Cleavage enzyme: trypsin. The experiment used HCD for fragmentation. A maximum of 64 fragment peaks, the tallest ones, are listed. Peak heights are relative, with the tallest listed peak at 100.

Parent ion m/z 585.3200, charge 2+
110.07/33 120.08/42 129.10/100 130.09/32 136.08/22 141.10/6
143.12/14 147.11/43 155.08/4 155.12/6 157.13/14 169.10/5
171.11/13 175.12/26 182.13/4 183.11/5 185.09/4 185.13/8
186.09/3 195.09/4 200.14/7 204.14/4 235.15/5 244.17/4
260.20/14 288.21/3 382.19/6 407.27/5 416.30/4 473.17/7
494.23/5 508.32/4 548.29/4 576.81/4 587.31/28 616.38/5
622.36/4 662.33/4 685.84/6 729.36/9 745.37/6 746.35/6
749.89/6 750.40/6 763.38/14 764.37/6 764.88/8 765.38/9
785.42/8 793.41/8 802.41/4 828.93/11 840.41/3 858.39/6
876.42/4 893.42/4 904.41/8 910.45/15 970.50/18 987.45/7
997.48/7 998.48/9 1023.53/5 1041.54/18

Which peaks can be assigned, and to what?
147.11 y1 +K; 260.20 y2 +I; 407.27 y3 +F; 508.32 y4 +T; 622.36 y5 +N; 785.42 y6 +Y; 970.50 y8 +GQ; 1041.54 y9 +A; 200.14 b2 +KA; 548.29 b5 +GQY; 662.33 b6 +N; 763.38 b7 +T; 382.19 b7++; 910.45 b8 +F; 1023.53 b9 +I; 129.10 y1-H2O; 130.09 y1-NH3; 182.13 b2-H2O; 183.11 b2-NH3; 745.37 b7-H2O; 746.35 b7-NH3; 893.42 b8-NH3; 576.81 prec-NH3++; 186.09 int. GQ; 120.08 F immonium; 136.08 Y immonium

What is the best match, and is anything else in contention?
KAGQYNTFIK (confident)

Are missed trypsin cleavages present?
Count: 1. Location: after K1.

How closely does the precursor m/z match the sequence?
The deviation from the calculated m/z of 585.3193 is +1.2 ppm.